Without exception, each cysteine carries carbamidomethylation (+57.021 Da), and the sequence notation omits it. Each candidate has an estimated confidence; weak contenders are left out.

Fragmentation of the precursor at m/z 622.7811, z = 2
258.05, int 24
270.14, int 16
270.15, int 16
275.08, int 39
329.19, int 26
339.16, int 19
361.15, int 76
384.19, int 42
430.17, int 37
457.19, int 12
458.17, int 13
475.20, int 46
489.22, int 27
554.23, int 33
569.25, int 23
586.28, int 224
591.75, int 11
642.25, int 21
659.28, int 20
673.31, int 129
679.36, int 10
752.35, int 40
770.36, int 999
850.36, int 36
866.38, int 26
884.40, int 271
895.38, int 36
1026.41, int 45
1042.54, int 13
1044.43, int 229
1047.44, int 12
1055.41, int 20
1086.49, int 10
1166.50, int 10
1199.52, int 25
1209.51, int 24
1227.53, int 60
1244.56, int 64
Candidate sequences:
1) SLCNPSPCGPR: confident
Modifications: only the fixed ones | Theoretical neutral mass: 1243.5438 Da | Intensity explained: 81% | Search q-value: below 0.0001 | Protein match: Keratin, type II cuticular Hb5 (Krt85, Q9Z2T6) | Taxon: Mus musculus | Observed mass: 1243.548 Da
Annotation: int(CN) at 275.08; y3 at 329.19; b3 at 361.15; b4-18 at 457.19; b4-17 at 458.17; b4 at 475.20; y4 at 489.22; y5-17 at 569.25; y5 at 586.28; b6-17 at 642.25; b6 at 659.28; y6 at 673.31; y7-18 at 752.35; y7 at 770.36; y8 at 884.40; y9 at 1044.43; p at 1244.56

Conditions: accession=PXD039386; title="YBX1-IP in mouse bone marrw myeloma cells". Sample: Mus musculus. Sample conditions: material: bone marrow myeloma cells; treatment: immunoprecipitation with anti-YBX1 antibody; extract: YBX1 immunoprecipitate, in-gel trypsin digest. Proteolysis was carried out with trypsin. Tandem mass spectra were obtained on Q Exactive HF by means of CID fragmentation.